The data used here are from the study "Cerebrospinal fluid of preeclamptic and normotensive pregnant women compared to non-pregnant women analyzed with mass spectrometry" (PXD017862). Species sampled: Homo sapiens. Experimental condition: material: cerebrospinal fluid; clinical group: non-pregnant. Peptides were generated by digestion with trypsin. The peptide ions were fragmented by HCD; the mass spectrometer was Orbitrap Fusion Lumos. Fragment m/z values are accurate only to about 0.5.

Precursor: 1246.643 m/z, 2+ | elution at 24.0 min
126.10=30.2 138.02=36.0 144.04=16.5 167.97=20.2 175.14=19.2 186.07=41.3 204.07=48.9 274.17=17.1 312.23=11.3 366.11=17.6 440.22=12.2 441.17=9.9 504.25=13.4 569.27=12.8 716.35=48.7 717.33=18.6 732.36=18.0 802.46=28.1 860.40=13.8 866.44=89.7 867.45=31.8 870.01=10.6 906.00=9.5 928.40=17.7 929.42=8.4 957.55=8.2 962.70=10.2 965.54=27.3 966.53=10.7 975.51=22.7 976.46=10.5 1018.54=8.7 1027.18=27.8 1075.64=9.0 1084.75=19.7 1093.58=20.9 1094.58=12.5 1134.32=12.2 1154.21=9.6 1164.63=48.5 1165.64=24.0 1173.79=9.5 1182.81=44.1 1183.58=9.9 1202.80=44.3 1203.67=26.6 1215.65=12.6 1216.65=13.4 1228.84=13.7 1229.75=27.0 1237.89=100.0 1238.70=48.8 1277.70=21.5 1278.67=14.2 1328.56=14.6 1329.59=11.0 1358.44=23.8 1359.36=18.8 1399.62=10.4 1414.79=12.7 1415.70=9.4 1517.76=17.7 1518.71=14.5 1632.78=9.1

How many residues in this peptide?
Length: 22 residues.

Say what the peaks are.
y1 175.14; y8 866.44; y9 965.54; y10 1093.58; y11 1164.63; y12 1277.70; y13 1414.79; y14 1517.76; y15 1632.78; y17^2 962.70; y18^2 1027.18; y19^2 1084.75; y20^2 1134.32; y21^2 1182.81; b4 440.22; b5 569.27; b6 732.36; b7 860.40; b8 975.51; b10 1215.65; b11 1328.56; b12 1399.62; b16^2 906.00; b8-H2O 957.55; y10-H2O or y19-H2O^2 1075.64; precursor-H2O^2 1237.89; y8 13C 867.45; y9 13C 966.53; b8 13C 976.46; y10 13C 1094.58; y11 13C 1165.64; y12 13C 1278.67; b11 13C 1329.59; y13 13C 1415.70; y14 13C 1518.71

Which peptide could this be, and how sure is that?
{"KPVDEYKDCHLAQVPSHTVVAR": "secure, 99%"}

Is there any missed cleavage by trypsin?
Count: 1. Location: after K7.

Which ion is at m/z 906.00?
m/z 906.00, ion b16^2, the first 16 residues (KPVDEYKDCHLAQVPS), charge 2+.

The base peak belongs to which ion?
m/z 1237.89: precursor-H2O^2, the whole peptide after loss of water.

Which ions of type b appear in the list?
b4, b5, b6, b7, b8, b10, b11, b12 and b16.